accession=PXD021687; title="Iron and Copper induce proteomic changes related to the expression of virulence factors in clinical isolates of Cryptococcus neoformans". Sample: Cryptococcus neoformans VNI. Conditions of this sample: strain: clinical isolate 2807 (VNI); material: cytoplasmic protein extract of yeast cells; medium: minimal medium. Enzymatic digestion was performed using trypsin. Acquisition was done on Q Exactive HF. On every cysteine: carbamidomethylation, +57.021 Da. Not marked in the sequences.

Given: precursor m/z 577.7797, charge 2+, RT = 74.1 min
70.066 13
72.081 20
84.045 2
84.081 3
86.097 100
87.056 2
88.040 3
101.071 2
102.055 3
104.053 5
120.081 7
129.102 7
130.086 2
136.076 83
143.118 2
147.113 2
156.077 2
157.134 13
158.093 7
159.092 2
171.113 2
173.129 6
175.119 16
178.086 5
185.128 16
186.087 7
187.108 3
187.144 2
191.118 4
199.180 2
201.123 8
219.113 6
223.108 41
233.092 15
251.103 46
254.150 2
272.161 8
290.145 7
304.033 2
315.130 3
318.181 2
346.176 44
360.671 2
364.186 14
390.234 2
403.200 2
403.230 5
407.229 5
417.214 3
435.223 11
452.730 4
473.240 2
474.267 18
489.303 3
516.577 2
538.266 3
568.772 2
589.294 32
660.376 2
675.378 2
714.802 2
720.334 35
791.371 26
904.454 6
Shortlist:
- YSLAMDAIDR [high, 99%]
Chemical formula: C49H79N13O17S | Monoisotopic mass: 1153.5438 Da | Matched intensity: 82% | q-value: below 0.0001 | Protein's organism: Cryptococcus neoformans | Neutral mass: 1153.545 Da | Stretches of unproven order: Y1-S2
Assigned peaks: 86.097 -> Imm-L/I; 88.040 -> Imm-D; 104.053 -> Imm-M; 136.076 -> Imm-Y; 157.134 -> internal LA-CO; 158.093 -> y1-NH3; 173.129 -> internal SL-CO; 175.119 -> y1; 185.128 -> internal LA; 201.123 -> internal SL; 223.108 -> a2; 233.092 -> b2-H2O; 251.103 -> b2; 254.150 -> internal SLA-H2O; 272.161 -> internal SLA; 290.145 -> y2; 346.176 -> b3-H2O; 360.671 -> y6²⁺; 364.186 -> b3; 403.200 -> internal SLAM; 403.230 -> y3; 407.229 -> a4; 417.214 -> b4-H2O; 435.223 -> b4; 452.730 -> y8²⁺; 474.267 -> y4; 568.772 -> p-H2O²⁺; 589.294 -> y5; 720.334 -> y6; 791.371 -> y7; 904.454 -> y8